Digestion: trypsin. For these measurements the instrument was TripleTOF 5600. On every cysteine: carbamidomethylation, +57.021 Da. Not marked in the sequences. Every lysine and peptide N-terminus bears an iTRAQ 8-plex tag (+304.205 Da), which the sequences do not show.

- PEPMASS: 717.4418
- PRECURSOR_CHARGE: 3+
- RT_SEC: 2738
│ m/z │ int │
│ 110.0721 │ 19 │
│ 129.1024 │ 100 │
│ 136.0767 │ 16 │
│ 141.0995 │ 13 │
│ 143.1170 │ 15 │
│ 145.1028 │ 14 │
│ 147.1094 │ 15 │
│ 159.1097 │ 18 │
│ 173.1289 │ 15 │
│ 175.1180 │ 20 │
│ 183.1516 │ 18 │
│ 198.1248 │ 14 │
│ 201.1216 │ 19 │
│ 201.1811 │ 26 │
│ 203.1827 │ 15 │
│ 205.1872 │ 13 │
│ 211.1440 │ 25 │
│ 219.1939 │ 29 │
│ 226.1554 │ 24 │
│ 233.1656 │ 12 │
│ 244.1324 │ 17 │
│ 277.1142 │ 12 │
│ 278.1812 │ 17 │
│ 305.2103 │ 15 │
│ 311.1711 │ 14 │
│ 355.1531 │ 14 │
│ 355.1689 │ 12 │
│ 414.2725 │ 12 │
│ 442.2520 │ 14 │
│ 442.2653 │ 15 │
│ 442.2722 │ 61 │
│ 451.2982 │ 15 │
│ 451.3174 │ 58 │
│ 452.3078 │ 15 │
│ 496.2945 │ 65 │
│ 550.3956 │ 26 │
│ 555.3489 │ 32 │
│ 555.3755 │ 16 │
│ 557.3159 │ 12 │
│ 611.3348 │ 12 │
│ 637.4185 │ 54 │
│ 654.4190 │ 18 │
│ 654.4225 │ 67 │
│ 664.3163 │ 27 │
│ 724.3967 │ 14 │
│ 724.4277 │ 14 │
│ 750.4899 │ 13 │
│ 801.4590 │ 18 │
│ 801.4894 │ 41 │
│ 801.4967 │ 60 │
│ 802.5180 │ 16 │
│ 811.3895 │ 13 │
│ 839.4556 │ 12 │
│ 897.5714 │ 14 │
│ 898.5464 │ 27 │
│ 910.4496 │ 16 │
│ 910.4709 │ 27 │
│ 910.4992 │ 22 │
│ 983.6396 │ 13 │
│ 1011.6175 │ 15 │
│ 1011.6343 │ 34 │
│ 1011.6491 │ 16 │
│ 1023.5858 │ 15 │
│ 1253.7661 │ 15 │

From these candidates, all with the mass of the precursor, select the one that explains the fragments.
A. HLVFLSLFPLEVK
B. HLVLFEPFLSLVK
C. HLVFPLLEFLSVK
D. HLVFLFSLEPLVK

C

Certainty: 99%
Ions assigned:
mz,ion
110.0721,imm. H
278.1812,b2++
305.2103,intact tag
414.2725,a1
442.2722,b1
451.3174,y1
555.3489,b2
637.4185,y3
654.4225,b3
801.4894,b4
897.5714,y5
898.5464,b5
983.6396,a6
1011.6343,b6
1253.7661,b8